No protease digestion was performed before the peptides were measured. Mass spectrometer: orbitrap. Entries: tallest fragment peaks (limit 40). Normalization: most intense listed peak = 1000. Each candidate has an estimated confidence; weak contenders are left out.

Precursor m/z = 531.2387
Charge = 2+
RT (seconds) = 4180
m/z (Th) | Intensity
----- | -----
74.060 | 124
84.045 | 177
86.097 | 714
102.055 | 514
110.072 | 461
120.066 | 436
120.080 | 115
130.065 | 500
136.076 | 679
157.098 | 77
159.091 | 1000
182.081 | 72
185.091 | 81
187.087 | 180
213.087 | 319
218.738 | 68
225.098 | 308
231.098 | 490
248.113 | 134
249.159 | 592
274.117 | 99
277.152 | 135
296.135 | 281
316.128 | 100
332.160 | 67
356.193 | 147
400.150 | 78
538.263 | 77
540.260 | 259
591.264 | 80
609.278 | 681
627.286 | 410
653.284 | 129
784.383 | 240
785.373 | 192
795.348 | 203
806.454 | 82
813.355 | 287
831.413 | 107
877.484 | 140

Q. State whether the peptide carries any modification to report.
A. No, none.

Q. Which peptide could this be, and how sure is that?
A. {"HSAPFSWET": "99%"}

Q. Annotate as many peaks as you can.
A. Imm-W at 159.09, b6-H2O at 609.28, y1-H2O at 102.06, y2-H2O at 231.10, Imm-H at 110.07, y1 at 120.07, b6 at 627.29, b2 at 225.10, b7 at 813.36, b3 at 296.14, b5 at 540.26, b7-H2O at 795.35, a7 at 785.37, Imm-E-H2O at 84.05, Imm-T at 74.06, Imm-F at 120.08, internal-WE at 316.13, internal-SW at 274.12, internal-PFS at 332.16

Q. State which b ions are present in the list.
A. b2, b3, b5, b6 and b7.

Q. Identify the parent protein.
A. Uncharacterized protein C1orf198 (C1orf198, Q9H425), residues 119 to 127.